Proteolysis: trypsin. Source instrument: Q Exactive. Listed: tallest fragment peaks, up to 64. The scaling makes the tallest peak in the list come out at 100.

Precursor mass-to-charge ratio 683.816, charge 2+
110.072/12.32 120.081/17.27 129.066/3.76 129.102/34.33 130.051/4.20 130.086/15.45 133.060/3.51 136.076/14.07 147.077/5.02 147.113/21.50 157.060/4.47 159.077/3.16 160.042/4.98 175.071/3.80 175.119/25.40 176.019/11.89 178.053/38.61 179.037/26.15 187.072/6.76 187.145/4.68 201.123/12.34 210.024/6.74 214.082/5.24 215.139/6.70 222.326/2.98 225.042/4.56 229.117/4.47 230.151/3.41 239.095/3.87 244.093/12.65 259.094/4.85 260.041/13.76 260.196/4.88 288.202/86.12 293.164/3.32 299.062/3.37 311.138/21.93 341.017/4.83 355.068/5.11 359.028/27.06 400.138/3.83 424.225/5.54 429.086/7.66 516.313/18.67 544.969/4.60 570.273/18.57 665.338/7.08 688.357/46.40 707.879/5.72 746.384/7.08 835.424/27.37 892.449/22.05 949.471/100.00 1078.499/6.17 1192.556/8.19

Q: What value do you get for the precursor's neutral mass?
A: With 1.00728 as the proton mass, (m/z − 1.00728) × 2 = 1365.617 Da.

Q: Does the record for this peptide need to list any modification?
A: No, there is none to report.

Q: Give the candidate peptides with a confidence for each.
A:
#1 SSGGEGGFGDLDIR | near certain, 99%

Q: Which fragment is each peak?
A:
y9+: 949.47
y2+: 288.20
y6+: 688.36
y7+: 835.42
y1+: 175.12
y8+: 892.45
y4+: 516.31
imm(F): 120.08
internal GGE: 244.09
internal DL-CO: 201.12
y12+: 1192.56
internal GE: 187.07
b3-H2O+: 214.08
a2+: 147.08
b2-H2O+: 157.06
internal DL: 229.12
b2+: 175.07
internal GE-CO: 159.08

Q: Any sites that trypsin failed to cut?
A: None.